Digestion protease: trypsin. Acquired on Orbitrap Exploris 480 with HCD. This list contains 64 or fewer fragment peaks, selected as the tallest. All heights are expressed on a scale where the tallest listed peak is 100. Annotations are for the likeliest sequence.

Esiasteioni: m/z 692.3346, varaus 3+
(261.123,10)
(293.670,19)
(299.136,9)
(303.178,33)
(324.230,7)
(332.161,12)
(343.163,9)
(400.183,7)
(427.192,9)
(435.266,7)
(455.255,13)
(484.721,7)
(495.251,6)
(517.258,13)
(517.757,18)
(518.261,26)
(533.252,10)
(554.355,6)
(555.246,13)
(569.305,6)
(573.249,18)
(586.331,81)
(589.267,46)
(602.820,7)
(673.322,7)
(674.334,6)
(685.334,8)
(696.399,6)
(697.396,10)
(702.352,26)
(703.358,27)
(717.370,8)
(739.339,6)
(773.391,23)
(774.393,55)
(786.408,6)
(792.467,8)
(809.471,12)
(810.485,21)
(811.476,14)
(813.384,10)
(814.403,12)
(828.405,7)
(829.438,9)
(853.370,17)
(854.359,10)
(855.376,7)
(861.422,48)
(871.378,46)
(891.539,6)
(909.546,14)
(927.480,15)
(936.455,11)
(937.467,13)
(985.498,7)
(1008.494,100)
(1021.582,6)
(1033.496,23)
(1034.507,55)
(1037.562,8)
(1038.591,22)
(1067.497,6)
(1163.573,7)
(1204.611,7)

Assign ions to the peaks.
y9 at 1008.49, y5 at 586.33, y7 at 774.39, y8 at 861.42, b8 at 871.38, y13(2+) at 703.36, y5(2+) at 293.67, b5 at 573.25, b8-H2O at 853.37, b5-H2O at 555.25, b8-NH3 at 854.36, internal PSN at 299.14, b3 at 343.16, y6 at 717.37, y11(2+) at 602.82, y11 at 1204.61, internal TPSN at 400.18, b10 at 1067.50, y5-NH3 at 569.31, b7-H2O at 739.34

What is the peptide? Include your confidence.
VDQETPSNPVFSGMPSINR, 99%

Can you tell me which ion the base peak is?
The annotation at m/z 1008.494 is y9, which stands for the last 9 residues (FSGMPSINR), charge 1+.

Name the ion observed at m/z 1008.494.
m/z 1008.494 = y9; the last 9 residues (FSGMPSINR), charge 1+.

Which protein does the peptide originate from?
MYXO-CTERM domain-containing protein (MXAN_5453, Q1D177), residues 440 to 458.

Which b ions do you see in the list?
b3, b5, b8 and b10.